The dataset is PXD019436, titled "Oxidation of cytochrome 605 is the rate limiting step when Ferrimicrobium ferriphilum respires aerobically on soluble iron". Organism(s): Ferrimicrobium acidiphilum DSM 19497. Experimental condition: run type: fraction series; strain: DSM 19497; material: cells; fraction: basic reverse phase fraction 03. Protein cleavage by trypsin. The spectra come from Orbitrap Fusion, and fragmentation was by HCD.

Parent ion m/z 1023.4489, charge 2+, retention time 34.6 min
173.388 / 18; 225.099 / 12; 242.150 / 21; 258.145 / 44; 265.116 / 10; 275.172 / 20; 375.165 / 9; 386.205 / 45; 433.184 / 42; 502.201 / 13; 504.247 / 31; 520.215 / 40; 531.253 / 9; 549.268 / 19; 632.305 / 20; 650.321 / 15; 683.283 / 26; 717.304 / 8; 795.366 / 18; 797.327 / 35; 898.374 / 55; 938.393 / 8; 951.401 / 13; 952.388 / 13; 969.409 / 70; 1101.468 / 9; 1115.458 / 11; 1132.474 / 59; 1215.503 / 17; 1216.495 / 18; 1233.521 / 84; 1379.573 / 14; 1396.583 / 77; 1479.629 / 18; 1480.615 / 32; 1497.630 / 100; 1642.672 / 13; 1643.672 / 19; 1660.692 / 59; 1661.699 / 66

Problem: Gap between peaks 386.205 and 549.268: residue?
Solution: A gap of 163.063 fits tyrosine (Y), residue mass 163.063.

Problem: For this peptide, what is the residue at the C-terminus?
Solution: Tyrosine, i.e. Y.

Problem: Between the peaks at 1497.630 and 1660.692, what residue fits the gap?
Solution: Measured gap 163.062 versus residue mass 163.063: a match to tyrosine (Y).

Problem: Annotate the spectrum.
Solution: y3 (433.18) | y4 (520.22) | y5 (683.28) | y6 (797.33) | y7 (898.37) | y8 (969.41) | y9 (1132.47) | y10 (1233.52) | y11 (1396.58) | y12 (1497.63) | y13 (1660.69) | b3 (258.15) | b4 (386.21) | b5 (549.27) | b6 (650.32) | y4-H2O (502.20) | y8-H2O (951.40) | y8-NH3 (952.39) | y9-NH3 (1115.46) | y10-H2O (1215.50) | y10-NH3 (1216.50) | y11-NH3 (1379.57) | y12-H2O (1479.63) | y12-NH3 (1480.62) | y13-H2O (1642.67) | y13-NH3 (1643.67) | b5-H2O (531.25) | b6-H2O (632.31) | b7-H2O (795.37) | internal-SH (225.10) | internal-LQ (242.15) | y13 iso1 (1661.70)

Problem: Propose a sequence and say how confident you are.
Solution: SGLQYTYTYATNYSHNY - 99%

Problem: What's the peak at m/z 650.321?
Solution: The peak at m/z 650.321 is b6: the first 6 residues (SGLQYT), charge 1+.

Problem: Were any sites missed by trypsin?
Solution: None.

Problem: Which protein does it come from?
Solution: Leucine-specific-binding protein (livK, A0A0D8FQH3), residues 289 to 305.